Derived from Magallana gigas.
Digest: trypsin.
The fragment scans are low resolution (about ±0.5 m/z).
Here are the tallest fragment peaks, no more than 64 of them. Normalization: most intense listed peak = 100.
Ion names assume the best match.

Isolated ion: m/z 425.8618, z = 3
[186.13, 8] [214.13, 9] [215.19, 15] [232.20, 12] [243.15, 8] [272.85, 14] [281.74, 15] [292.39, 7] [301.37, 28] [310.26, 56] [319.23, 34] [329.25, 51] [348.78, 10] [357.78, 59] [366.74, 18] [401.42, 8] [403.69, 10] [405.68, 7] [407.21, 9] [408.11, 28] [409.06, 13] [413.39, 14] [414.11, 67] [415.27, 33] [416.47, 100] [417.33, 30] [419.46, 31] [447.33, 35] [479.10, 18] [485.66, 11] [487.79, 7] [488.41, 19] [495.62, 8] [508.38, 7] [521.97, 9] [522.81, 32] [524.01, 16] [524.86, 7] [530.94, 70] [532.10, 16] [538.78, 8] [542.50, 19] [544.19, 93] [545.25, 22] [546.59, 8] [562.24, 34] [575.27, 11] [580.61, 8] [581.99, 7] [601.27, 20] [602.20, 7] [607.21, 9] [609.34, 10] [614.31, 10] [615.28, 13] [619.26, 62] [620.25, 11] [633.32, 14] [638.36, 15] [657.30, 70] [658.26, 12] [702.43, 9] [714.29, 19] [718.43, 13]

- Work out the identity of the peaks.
  y2-H2O 214.13, b4++ or y2-NH3 215.19, y2 232.20, y5++ 281.74, y6++ 310.26, y3 319.23, b6++ 329.25, b7++ 357.78, y7++ 366.74, y4 447.33, b9++ 479.10, b10++ 522.81, b5 544.19, y5 562.24, y6 619.26, y6 iso1 620.25, b6 657.30, b6 iso1 658.26, b7 714.29

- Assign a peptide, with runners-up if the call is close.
  1) HGSFDIGDQSGR | 99%

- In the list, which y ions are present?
  y2, y3, y4, y5, y6 and y7.